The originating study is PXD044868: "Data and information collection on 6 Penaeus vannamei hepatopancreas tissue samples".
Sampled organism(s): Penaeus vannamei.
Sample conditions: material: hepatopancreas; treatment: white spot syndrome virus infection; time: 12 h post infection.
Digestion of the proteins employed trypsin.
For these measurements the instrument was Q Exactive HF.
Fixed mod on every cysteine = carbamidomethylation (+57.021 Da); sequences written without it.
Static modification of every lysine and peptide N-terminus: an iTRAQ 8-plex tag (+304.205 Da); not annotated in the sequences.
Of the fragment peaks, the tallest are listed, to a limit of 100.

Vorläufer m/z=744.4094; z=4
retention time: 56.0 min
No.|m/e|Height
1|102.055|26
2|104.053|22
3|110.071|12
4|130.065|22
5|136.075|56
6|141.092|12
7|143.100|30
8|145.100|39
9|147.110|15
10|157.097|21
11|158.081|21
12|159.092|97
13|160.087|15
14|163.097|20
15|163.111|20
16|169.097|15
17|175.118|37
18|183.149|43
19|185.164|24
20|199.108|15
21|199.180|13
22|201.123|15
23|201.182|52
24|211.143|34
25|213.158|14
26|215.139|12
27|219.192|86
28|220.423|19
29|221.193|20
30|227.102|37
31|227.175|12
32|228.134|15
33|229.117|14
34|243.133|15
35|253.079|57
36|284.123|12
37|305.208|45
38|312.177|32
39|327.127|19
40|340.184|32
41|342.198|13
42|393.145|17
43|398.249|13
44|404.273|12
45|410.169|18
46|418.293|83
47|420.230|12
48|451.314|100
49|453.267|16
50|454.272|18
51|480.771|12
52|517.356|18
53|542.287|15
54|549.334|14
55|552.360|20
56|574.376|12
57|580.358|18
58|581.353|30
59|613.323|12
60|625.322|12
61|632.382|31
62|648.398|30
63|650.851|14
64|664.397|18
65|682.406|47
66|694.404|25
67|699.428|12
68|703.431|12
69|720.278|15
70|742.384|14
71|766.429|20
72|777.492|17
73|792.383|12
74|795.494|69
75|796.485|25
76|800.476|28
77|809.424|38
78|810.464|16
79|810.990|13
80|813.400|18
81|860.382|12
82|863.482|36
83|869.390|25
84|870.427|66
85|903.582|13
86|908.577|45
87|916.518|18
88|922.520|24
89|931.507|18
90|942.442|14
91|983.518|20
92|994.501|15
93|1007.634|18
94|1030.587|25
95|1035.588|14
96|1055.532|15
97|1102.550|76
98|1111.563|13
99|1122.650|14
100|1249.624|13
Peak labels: y1 = 451.314; y2 = 580.358; y3 = 694.404; y4 = 809.424; y5 = 922.520; y6 = 1035.588; b1 = 418.293; b2 = 581.353; b3 = 682.406; b4 = 795.494; b5 = 908.577; b6 = 1007.634; y12-NH3²⁺ = 870.427; b3-H2O = 664.397; b4-H2O = 777.492; internal NPD = 327.127; internal EVL = 342.198; internal PDNTYE = 720.278; E immonium = 102.055; Y immonium = 136.075
Putative IDs: {"LYTLIVNPDNTYEVLIDNEK": "high"}
Mods: only the fixed ones | Elemental formula: C121[13C]14H216N30[15N]2O42 | Mass error: -2.5 ppm | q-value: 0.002 | Precursor neutral mass: 2973.608 Da | Peptide ends: one end was not made by the enzyme | Order not fixed by the main ion series: N7-V14